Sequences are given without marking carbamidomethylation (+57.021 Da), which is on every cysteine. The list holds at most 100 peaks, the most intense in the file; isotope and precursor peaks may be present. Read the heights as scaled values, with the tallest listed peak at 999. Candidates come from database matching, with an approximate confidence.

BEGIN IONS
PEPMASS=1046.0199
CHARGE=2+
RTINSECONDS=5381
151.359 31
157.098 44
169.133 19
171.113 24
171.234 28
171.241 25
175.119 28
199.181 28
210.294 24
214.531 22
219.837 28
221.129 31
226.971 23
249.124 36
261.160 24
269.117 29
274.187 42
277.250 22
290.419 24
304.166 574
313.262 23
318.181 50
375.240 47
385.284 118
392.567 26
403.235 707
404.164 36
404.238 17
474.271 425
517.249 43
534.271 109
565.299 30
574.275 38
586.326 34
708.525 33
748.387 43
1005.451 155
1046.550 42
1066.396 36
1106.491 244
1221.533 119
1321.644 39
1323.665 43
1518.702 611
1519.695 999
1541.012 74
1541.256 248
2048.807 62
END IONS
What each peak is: 175.119 -> y1 +R, 274.187 -> y2 +V, 534.271 -> y4 +ME, 1005.451 -> y8, 1106.491 -> y9 +T, 1221.533 -> y10 +D, 1518.702 -> y13 +PSL, 157.098 -> b1 +(+43.01)-L, 304.166 -> b2 +F, 403.235 -> b3 +V, 474.271 -> b4 +A, 517.249 -> y4-NH3, 375.240 -> a3, 171.113 -> int(VA), 318.181 -> int(FVA), 404.238 -> b3 M+1, 1519.695 -> y13 M+1
Peptide matches:
- (+43.01)-LFVAVPSLDTPVCDMEVR [very likely, 85%]
- anything else [long shot, 15%]
Modified residues: carbamylation on the N-terminus | Formula: C91H147N23O29S2 | Calculated mass: 2090.0176 Da | Matched intensity: 76% | Neutral mass: 2090.025 Da

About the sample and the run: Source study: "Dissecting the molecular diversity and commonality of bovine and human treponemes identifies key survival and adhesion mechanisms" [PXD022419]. The sample: organism: Treponema phagedenis; material: cell pellet. enzyme=trypsin. The instrument used was Q Exactive.